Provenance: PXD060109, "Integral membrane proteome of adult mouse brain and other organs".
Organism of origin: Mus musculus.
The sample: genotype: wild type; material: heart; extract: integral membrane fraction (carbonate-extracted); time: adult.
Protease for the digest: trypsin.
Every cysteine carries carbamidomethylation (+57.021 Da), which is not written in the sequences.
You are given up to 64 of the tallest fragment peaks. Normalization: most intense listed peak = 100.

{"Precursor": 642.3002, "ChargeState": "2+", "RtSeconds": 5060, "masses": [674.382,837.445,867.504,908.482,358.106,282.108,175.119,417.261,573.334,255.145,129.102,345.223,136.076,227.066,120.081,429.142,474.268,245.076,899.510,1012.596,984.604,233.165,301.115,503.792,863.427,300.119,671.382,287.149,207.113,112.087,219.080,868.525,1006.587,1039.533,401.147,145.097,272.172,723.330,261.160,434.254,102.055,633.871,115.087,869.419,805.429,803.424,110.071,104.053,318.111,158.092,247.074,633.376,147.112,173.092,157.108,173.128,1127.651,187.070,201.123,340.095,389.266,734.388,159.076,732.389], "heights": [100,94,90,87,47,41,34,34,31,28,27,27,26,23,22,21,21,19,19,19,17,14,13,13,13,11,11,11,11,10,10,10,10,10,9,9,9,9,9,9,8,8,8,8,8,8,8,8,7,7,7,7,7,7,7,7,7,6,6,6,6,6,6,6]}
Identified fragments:
ion	m/z
y1 +R	175.119
y3 +GI	345.223
y4 +E	474.268
y5 +V	573.334
y6 +T	674.382
y7 +Y	837.445
y8 +A	908.482
b2 +EN(deam)	245.076
y1-18	157.108
y1-17	158.092
b2-18	227.066
b3-18	358.106
b4-18	429.142
a1	102.055
int EG-28	159.076
int TV-28	173.128
int EG	187.070
int TV	201.123
int N(deam)M-28	219.080
int N(deam)M	247.074
int N(deam)MA	318.111
imm(M)	104.053
imm(R-17)	112.087
imm(Y)	136.076
Likeliest peptide: EN(deam)MAYTVEGIR 0.98
Monoisotopic mass: 1282.5864 Da
Mass error: -0.4 ppm
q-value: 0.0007
Protein: Cytochrome b-c1 complex subunit 2, mitochondrial (Uqcrc2, Q9DB77)
Residues: 117-127
Species: Mus musculus
Neutral mass: 1282.586 Da
Order taken from the database: E1-N2, G9-I10